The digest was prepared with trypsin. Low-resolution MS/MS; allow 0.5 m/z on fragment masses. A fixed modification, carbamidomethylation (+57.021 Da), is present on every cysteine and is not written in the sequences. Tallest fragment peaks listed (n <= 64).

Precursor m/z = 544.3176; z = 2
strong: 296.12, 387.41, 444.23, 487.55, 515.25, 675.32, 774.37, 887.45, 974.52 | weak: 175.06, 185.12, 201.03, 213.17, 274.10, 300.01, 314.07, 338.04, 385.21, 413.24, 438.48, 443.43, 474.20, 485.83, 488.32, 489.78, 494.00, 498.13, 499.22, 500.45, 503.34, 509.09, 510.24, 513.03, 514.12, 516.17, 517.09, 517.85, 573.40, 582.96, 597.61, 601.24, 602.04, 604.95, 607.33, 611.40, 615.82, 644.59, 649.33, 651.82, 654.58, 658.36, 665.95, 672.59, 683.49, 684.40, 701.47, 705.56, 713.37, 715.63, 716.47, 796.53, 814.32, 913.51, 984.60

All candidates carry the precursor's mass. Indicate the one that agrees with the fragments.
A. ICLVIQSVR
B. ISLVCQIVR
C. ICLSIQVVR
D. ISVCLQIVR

B, that is, ISLVCQIVR. b and y ions matched: 10 for A, 18 for B, 10 for C and 14 for D.

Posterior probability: 99%
Labelled peaks: y1 175.06, y2 274.10, y4 515.25, y5 675.32, y6 774.37, y7 887.45, y7++ 444.23, y8 974.52, y8++ 487.55, b2 201.03, b3 314.07, b4 413.24, b5 573.40, b7 814.32, b8 913.51, y5-NH3 658.36, b3-H2O 296.12, a4 385.21, y3 or y6++ 387.41, y4 isotope 516.17